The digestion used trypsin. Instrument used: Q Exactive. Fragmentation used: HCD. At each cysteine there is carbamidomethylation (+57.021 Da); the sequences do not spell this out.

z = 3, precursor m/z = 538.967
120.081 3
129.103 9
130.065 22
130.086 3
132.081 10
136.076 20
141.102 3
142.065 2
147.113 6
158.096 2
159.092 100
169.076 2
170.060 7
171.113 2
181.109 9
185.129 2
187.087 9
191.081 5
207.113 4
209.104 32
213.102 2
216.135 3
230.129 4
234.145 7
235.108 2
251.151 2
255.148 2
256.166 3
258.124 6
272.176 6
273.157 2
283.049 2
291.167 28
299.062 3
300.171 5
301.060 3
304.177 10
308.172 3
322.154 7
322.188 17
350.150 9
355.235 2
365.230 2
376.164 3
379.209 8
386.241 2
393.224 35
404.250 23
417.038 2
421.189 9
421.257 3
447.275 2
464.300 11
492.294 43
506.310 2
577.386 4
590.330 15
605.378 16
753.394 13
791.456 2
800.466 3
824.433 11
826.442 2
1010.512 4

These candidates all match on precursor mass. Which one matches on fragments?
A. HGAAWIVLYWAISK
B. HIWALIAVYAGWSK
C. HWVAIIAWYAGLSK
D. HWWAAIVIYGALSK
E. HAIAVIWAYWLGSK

E fits best.

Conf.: almost certain, 99%
Fragment matches:
- y_1-H2O, 129.10
- y_1-NH3, 130.09
- imm(Y), 136.08
- y_1, 147.11
- imm(W), 159.09
- int AV, 171.11
- a_2, 181.11
- int AI, 185.13
- int AY-CO, 207.11
- b_2, 209.10
- y_2-H2O, 216.14
- int WA-CO, 230.13
- y_2, 234.15
- int AY, 235.11
- int AIA, 256.17
- int WA, 258.12
- int IW-CO, 272.18
- y_3-H2O, 273.16
- y_3, 291.17
- int IW, 300.17
- b_3-H2O, 304.18
- int YW-CO, 322.15
- b_3, 322.19
- int YW, 350.15
- int AIAV, 355.24
- a_4, 365.23
- y_4-H2O, 386.24
- b_4, 393.22
- y_4, 404.25
- int WAY, 421.19
- a_5, 464.30
- b_5, 492.29
- a_6, 577.39
- y_5, 590.33
- b_6, 605.38
- y_6, 753.39
- b_7, 791.46
- y_7, 824.43
- y_8, 1010.51